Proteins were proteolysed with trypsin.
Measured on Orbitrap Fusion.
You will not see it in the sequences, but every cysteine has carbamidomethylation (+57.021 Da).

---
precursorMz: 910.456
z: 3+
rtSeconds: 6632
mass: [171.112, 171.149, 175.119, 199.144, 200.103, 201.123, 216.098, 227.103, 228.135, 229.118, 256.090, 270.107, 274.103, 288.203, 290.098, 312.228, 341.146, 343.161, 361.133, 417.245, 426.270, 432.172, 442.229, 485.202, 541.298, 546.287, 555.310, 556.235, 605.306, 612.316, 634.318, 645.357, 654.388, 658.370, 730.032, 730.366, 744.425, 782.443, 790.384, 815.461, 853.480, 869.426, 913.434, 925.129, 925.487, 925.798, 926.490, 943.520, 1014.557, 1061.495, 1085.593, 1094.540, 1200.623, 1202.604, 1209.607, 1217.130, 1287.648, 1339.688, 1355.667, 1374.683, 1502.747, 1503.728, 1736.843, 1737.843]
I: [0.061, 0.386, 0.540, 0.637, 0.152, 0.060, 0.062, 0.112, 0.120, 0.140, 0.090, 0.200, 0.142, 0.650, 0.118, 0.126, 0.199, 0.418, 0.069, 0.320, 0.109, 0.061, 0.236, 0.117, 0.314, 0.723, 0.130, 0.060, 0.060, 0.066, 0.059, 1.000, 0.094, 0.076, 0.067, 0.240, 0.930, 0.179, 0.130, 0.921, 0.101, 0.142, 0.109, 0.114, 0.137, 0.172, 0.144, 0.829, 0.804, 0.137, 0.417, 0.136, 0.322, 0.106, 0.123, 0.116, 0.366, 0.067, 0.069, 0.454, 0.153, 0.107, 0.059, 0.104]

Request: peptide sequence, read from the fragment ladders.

Converting the precursor at m/z 910.456 (3+) to neutral mass gives 2728.346 Da.

y series, read from the C-terminus, beginning at water plus a proton (19.018):
y1 175.119: +156.101 = R
y2 288.203: +113.084 = L/I
y3 417.245: +129.042 = E
y4 546.287: +129.042 = E
y5 645.357: +99.070 = V
y6 744.425: +99.068 = V
y7 815.461: +71.036 = A
y8 943.520: +128.059 = Q
y9 1014.557: +71.037 = A
y10 1085.593: +71.036 = A
y11 1200.623: +115.030 = D
y12 1287.648: +87.025 = S
y13 1374.683: +87.035 = S
y 1502.747: +128.064 = possibly Q, or A + G (order not shown)
Delta mass, final y ion to intact peptide (MH+): 1226.61 = a gap of unknown composition

Beginning at a proton (1.007), read the b ions from the N-terminus:
b2 199.144: +198.137 = tentatively V + V
b3 312.228: +113.084 = L/I
b4 426.270: +114.042 = N
b5 541.298: +115.028 = D
b 782.443: +241.145 = possibly L/I + Q (order not shown)
b 853.480: +71.037 = A
b 1355.667: +502.187 = a gap of unknown composition

b 853.480 plus y 1502.747 differs from the neutral mass plus two protons by 374.13 = a gap of unknown composition

Partial sequence: (198.137 Da)LND(241.145 Da)A(374.13 Da)(128.064 Da)SSDAAQAVVEELR. L stands for leucine or isoleucine, which have the same mass.

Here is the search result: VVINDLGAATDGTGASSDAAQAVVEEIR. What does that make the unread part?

198.137 Da is VV, whose residues add up to 198.137.
241.145 Da is LGA, whose residues add up to 241.143.
374.13 Da is TDGT, whose residues add up to 374.144.
128.064 Da is GA, whose residues add up to 128.059.
Total: 2728.352 Da calculated, 2728.346 Da from the precursor.

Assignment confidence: 99%
Peak annotations: 645.357 y5, 744.425 y6, 815.461 y7, 943.520 y8, 1014.557 y9, 546.287 y4, 288.203 y2, 199.144 b2, 175.119 y1, 1374.683 y13, 343.161 IND internal, 1085.593 y10, 171.149 a2, 1287.648 y12, 1200.623 y11, 417.245 y3, 541.298 b5, 442.229 VIND internal, 782.443 b8, 1502.747 y15, 200.103 AQ internal, 926.490 y8-NH3, 274.103 TDG internal, 229.118 DL internal, 312.228 b3, 1209.607 b13-H2O, 228.135 IN internal, 290.098 SSD internal, 426.270 b4, 853.480 b9, 256.090 TDG-H2O internal, 361.133 ASSD internal, 1355.667 b15, 216.098 GTG internal, 171.112 LG internal, 201.123 DL-CO internal